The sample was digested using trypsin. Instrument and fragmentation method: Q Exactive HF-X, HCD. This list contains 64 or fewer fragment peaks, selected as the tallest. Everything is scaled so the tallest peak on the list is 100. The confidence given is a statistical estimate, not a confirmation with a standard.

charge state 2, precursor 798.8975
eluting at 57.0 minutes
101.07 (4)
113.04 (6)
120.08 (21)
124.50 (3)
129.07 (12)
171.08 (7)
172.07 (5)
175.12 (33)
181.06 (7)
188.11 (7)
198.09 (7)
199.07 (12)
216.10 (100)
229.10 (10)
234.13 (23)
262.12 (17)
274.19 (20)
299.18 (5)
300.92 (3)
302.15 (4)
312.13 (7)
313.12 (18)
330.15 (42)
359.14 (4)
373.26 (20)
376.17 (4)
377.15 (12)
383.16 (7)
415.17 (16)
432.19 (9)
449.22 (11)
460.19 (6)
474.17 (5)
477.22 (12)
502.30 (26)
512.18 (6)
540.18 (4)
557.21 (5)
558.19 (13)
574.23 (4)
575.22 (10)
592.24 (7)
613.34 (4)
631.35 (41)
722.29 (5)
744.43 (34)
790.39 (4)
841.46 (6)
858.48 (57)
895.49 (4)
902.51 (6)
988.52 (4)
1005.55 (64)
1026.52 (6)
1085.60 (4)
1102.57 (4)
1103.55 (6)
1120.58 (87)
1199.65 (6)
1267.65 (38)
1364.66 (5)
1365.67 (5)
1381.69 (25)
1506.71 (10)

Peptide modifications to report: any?
No modification to report.

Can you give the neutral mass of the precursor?
Multiplying (m/z − 1.00728) by 2 gives a neutral mass of 1595.780 Da.

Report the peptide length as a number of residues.
The peptide is 13 residues long.

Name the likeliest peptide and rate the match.
TNNFDFNLEEVVR, secure, 99%

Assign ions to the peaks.
imm. F (120.08) | y1 (175.12) | a2 (188.11) | b2-H2O (198.09) | b2-NH3 (199.07) | b2 (216.10) | int NN (229.10) | int NF-CO (234.13) | int NF (262.12) | y2 (274.19) | a3 (302.15) | b3-H2O (312.13) | b3-NH3 (313.12) | b3 (330.15) | y3 (373.26) | int NNF (376.17) | int NFD (377.15) | a4 (449.22) | b4-NH3 (460.19) | b4 (477.22) | y4 (502.30) | b5-H2O (574.23) | b5-NH3 (575.22) | b5 (592.24) | y5-H2O (613.34) | y5 (631.35) | b6-NH3 (722.29) | y6 (744.43) | prec-NH3^2 (790.39) | y7-NH3 (841.46) | y7 (858.48) | y8-NH3 (988.52) | y8 (1005.55) | y9-H2O (1102.57) | y9-NH3 (1103.55) | y9 (1120.58) | y10 (1267.65) | y11-NH3 (1364.66) | y11-NH3 iso1 (1365.67) | y11 (1381.69)

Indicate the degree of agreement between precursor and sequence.
Theoretical m/z 798.8863; mass error +14.1 ppm.

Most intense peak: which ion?
The peak at m/z 216.10 is b2: the first 2 residues (TN), charge 1+.

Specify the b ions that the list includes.
b2, b3, b4 and b5.

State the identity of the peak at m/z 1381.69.
The m/z 1381.69 peak is y11, meaning the last 11 residues (NFDFNLEEVVR), charge 1+.